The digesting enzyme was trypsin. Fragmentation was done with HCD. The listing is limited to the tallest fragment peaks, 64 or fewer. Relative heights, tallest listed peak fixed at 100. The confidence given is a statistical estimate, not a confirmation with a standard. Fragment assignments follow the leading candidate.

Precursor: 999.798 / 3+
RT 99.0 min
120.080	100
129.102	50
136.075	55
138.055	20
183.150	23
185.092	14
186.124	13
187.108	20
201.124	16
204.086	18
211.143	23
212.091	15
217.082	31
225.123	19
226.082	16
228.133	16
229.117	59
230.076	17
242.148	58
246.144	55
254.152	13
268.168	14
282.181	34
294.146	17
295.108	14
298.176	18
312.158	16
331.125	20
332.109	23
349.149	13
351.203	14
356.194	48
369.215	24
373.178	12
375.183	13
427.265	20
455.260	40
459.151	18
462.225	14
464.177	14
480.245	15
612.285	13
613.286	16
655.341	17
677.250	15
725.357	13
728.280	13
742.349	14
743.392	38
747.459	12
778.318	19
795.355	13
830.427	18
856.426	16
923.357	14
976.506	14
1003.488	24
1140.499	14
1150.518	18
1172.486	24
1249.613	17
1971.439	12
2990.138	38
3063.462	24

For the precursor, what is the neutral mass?
2996.372 Da, where the mass equals 3 times (m/z − 1.00728).

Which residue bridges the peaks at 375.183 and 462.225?
The gap equals 87.042 and corresponds to serine (S), which has a residue mass of 87.032.

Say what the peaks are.
246.144  y2
375.183  y3
462.225  y4
743.392  y7
830.427  y8
242.148  b2
356.194  b3
455.260  b4
655.341  b6
856.426  b8
1003.488  b9
1150.518  b10
1249.613  b11
228.133  y2-H2O
229.117  y2-NH3
225.123  b2-NH3
725.357  b7-NH3
427.265  a4
282.181  internal PLA
298.176  internal SPL
331.125  internal ESN
349.149  internal SNF
369.215  internal SPLA
120.080  imm(F)

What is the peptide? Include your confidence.
LQNVAESNFM(+15.99)VFANDNDIESPLASENL
Est. probability: 0.99
Alternatives: n/a

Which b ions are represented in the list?
b2, b3, b4, b6, b8, b9, b10 and b11.

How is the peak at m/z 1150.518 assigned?
m/z 1150.518 is b10: the first 10 residues (LQNVAESNFM), charge 1+.